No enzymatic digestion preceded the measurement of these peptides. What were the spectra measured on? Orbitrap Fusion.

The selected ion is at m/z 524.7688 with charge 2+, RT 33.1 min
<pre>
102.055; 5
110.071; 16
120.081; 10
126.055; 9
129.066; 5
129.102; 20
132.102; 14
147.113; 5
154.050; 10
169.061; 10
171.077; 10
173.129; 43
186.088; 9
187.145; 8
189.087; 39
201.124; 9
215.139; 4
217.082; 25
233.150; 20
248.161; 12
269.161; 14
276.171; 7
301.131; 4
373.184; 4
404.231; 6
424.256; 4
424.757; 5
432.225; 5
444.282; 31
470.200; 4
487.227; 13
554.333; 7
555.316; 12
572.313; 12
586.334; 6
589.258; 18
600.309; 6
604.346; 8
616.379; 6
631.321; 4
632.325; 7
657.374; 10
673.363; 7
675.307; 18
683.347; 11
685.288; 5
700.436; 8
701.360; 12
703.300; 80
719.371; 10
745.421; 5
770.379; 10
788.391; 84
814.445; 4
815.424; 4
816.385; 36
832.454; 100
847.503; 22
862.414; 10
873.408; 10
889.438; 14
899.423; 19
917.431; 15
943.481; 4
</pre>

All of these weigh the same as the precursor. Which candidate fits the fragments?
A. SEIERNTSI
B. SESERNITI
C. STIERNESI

The answer is B. A count of matched b and y ions gives 5 for A, 10 for B and 4 for C.

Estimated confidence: very high
Interpreted peaks:
832.454  y7
788.391  a7
703.300  b6
189.087  a2
816.385  b7
217.082  b2
233.150  y2
899.423  b8-H2O
589.258  b5
675.307  a6
917.431  b8
889.438  a8
132.102  y1
487.227  internal SERN
616.379  y5
685.288  b6-H2O
102.055  imm. E
745.421  y6
215.139  y2-H2O
815.424  y7-NH3
373.184  internal SER
814.445  y7-H2O
943.481  y8-H2O